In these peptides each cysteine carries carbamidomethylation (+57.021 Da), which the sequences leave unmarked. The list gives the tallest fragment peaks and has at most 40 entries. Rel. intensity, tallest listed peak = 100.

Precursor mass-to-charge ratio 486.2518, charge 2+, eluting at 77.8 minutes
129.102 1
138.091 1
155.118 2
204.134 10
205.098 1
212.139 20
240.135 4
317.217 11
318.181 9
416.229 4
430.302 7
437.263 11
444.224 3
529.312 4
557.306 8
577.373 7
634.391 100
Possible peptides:
1. GS[Phospho]IGFLLGK: confident
Formula: C42H71N10O14P
Calculated mass: 970.4889 Da
Share of listed intensity explained: 84%
Cleavages seen: 5 of 8
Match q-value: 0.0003
Protein: Angiomotin-like protein 1 (Amotl1, Q9D4H4)
Position in protein: 839-847
Taxon: Mus musculus
Interpreted peaks: 129.10 (y1-18), 204.13 (y2), 205.10 (internal-GF), 240.14 (b3-98), 317.22 (y3), 318.18 (internal-IGF), 430.30 (y4), 437.26 (precursor-98^2+), 444.22 (b5-98), 557.31 (b6-98), 577.37 (y5), 634.39 (y6)

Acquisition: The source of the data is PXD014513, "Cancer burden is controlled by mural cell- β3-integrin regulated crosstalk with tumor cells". Species sampled: Mus musculus. The study asks how beta3-integrin on mural cells (pericytes) controls paracrine crosstalk with tumor cells. Phosphoproteomes were compared between wild-type and beta3-integrin-null pericytes, and between B16F0 melanoma cells treated for 24 hours with conditioned medium from wild-type or beta3-integrin-null pericytes. Experimental condition: extract: TiO2 phosphopeptide enrichment. Peptides were produced with trypsin as the protease. Acquisition instrument: Q Exactive Plus.